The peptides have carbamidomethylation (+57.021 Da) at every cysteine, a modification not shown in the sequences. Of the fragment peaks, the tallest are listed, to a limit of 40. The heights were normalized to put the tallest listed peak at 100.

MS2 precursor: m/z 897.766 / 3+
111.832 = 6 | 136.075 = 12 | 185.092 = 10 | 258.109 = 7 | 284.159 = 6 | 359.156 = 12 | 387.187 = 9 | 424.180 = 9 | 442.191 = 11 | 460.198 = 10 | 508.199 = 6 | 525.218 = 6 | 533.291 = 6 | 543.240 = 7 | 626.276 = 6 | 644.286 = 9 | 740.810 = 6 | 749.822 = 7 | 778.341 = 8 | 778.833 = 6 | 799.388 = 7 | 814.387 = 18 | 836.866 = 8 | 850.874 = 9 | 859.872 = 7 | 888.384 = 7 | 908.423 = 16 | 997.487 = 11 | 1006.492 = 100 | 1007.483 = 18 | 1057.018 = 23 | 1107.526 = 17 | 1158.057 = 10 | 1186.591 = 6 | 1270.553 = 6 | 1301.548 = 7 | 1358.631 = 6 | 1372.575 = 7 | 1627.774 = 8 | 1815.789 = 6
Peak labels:
  533.291 y5
  799.388 y7 +HE
  1186.591 y10 +HLH
  1358.631 y12 +GD
  1627.774 y15 +PAT
  814.387 y15++
  908.423 y17++ +ST
  1006.492 y19++ +PV
  1057.018 y20++ +T
  1107.526 y21++ +T
  1158.057 y22++ +T
  997.487 y19-H2O++
  258.109 b3-H2O
  359.156 b4-H2O
  460.198 b5-H2O
  284.159 internal PVS
  387.187 internal ETVG
  442.191 internal PATGD
Leading candidate: SSTTTTTPVSTPATGDHLHHETVGEK - strong, 90%
Mods: none
Formula: C112H179N33O44
Calculated mass: 2690.2784 Da
Share of listed intensity explained: 62%
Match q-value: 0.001
Neutral mass: 2690.276 Da
Specificity: one end was not made by the enzyme

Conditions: Material from Marchantia polymorpha was analysed. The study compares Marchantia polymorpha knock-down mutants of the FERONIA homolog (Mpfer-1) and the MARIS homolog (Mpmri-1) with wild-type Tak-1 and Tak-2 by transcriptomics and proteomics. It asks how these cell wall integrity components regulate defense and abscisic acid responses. Conditions of this sample: run type: fraction series; material: thallus with rhizoids; pooled conditions: Tak-1, Tak-2, Mpfer-1, Mpmri-1; extract: strong cation exchange fractionation; fraction: SCX fraction 8. The peptides come from proteins digested with trypsin. Peptides were fragmented with HCD and the spectra were recorded on Q Exactive Plus.